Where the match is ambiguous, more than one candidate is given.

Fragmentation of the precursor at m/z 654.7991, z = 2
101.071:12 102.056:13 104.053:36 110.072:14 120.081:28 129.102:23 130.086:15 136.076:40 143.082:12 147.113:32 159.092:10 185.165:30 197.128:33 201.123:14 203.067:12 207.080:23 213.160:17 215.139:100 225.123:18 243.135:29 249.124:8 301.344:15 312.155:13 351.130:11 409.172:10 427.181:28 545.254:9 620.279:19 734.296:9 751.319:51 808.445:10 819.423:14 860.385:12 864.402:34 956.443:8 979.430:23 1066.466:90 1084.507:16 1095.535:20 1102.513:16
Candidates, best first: {"ELSDIMREQMG": "very high"}
PTMs: none
Calculated mass: 1307.5850 Da
Share of listed intensity explained: 61%
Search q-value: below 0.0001
Protein match: Dedicator of cytokinesis protein 9 (Dock9, Q8BIK4)
Position in protein: 2045-2055
Taxon: Mus musculus
Precursor neutral mass: 1307.584 Da
Labelled peaks: 101.07 = immonium Q, 102.06 = a1, 104.05 = immonium M, 201.12 = int. LS, 203.07 = int. SD, 207.08 = y2, 215.14 = a2, 225.12 = b2-H2O, 243.14 = b2, 312.16 = b3-H2O, 427.18 = b4-H2O, 620.28 = y5, 734.30 = y6-NH3, 751.32 = y6, 864.40 = y7, 956.44 = b8-H2O, 979.43 = y8, 1066.47 = y9, 1084.51 = b9-H2O, 1102.51 = b9

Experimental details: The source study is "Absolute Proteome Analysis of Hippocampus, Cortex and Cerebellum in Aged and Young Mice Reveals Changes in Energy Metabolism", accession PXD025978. Organism(s): Mus musculus. Experimental condition: strain: C57BL/10J; extract: SDS lysate, MED FASP LysC and trypsin digest. The enzyme used for digestion was trypsin. Mass spectrometer: Q Exactive HF. Fragmentation method: HCD.